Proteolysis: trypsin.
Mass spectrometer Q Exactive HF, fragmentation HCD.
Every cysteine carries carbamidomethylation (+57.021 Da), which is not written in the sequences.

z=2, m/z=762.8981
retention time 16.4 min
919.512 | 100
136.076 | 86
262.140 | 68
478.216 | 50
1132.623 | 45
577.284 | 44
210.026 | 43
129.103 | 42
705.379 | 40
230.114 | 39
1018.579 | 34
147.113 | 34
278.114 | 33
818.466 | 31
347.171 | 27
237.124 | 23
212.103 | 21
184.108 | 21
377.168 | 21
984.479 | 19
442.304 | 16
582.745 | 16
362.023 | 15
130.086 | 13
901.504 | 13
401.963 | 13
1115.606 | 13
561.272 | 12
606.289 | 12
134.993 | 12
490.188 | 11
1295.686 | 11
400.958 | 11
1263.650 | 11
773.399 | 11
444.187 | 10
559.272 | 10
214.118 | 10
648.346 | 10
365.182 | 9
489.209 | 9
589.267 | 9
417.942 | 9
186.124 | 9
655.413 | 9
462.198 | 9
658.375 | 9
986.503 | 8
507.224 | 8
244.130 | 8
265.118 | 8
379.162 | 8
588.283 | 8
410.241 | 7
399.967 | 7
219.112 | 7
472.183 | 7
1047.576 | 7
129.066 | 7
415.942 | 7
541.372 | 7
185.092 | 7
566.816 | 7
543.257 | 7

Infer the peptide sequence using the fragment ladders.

The precursor m/z of 762.8981 at charge 2+ translates to a neutral mass of 1523.782 Da.

From a start of water plus a proton (19.018), the y ions read from the C-terminal end:
y1 147.113: +128.095 = K
y2 262.140: +115.027 = D
y3 377.168: +115.028 = D
y4 478.216: +101.048 = T
y5 577.284: +99.068 = V
y6 705.379: +128.095 = K
y7 818.466: +113.087 = L/I
y8 919.512: +101.046 = T
y9 1018.579: +99.067 = V
y10 1132.623: +114.044 = N
y11 1295.686: +163.063 = Y
From: last y ion; to: whole peptide (MH+); difference: 229.10 = a gap consistent with Q + T

The b series is read from the N-terminus and starts from a proton (1.007):
b? 129.066: +128.059 = a gap consistent with Q, or A + G
b? 230.114: +101.048 = T
b? 507.224: +277.110 = a gap consistent with N + Y
b? 606.289: +99.065 = V
b? 1047.576: +441.287 = an unassigned stretch
b? 1263.650: +216.074 = a gap consistent with D + T, or E + S
Gap between the last b ion and the whole peptide (MH+, less water): 243.13 = a gap consistent with D + K, or R + S

So far the sequence reads (128.059 Da)TYNVTLKVTDDK, with masses in place of the unread parts. L stands for leucine or isoleucine, which have the same mass.

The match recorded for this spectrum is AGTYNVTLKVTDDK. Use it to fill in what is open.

128.059: AG, 128.059 by calculation
The peptide's calculated mass is 1523.783 Da.

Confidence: 99%
Ion assignments: b2 129.066 | y1-H2O 129.103 | y1-NH3 130.086 | imm Y 136.076 | y1 147.113 | int(NV-CO) 186.124 | b3-H2O 212.103 | int(NV) 214.118 | b3 230.114 | int(TY-CO) 237.124 | y2-H2O 244.130 | y2 262.140 | int(TY) 265.118 | int(YN) 278.114 | y3 377.168 | int(TYN) 379.162 | int(VTLK) 442.304 | y4 478.216 | b5-H2O 489.209 | b5 507.224 | y5-H2O 559.272 | y10++ 566.816 | y5 577.284 | b6-H2O 588.283 | b6-NH3 589.267 | b6 606.289 | y11++ 648.346 | y6 705.379 | y7 818.466 | y8-H2O 901.504 | y8 919.512 | y9 1018.579 | b10 1047.576 | y10-NH3 1115.606 | y10 1132.623 | b12 1263.650 | y11 1295.686